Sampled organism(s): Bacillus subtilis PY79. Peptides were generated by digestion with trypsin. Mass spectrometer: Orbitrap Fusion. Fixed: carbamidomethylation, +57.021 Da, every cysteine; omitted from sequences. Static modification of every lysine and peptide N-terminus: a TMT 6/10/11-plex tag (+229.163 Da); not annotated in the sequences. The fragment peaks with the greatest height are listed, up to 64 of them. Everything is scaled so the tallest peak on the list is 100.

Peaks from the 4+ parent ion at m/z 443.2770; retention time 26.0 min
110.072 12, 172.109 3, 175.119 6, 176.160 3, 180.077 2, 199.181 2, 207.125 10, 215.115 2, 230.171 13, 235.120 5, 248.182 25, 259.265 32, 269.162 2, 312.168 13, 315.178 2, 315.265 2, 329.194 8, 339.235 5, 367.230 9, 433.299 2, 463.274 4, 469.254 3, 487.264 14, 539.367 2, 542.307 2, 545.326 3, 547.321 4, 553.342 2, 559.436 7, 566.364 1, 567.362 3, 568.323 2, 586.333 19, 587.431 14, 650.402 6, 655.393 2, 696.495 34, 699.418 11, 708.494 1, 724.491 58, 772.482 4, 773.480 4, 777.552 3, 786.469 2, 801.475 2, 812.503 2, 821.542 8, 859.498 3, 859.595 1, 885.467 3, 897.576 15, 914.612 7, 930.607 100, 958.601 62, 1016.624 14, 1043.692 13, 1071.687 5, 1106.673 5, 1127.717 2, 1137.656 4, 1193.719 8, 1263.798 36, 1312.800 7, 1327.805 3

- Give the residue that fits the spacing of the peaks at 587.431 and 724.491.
  Peak-to-peak difference 137.060; matches histidine (H), residue mass 137.059.

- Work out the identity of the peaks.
  175.119 -> y1+ +R | 329.194 -> y3+ +PG | 487.264 -> y5+ +GT | 586.333 -> y6+ +V | 699.418 -> y7+ +I | 812.503 -> y8+ +I | 587.431 -> b1+ +K | 724.491 -> b2+ +H | 821.542 -> b3+ +P | 958.601 -> b4+ +H | 1071.687 -> b5+ +I | 215.115 -> y2-NH3+ | 312.168 -> y3-NH3+ | 469.254 -> y5-H2O+ | 568.323 -> y6-H2O+ | 559.436 -> a1+ | 696.495 -> a2+ | 930.607 -> a4+ | 1043.692 -> a5+ | 207.125 -> internal HP-CO | 235.120 -> internal HP | 110.072 -> imm(H) | 230.171 -> whole tag

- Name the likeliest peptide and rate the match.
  {"KHPHIIVGTPGR": "firm, 99%"}

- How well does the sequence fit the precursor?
  We calculate m/z 443.2780, so the error is -2.3 ppm.

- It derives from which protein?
  Probable ATP-dependent RNA helicase YfmL (yfmL, O34750), residues 121 to 132.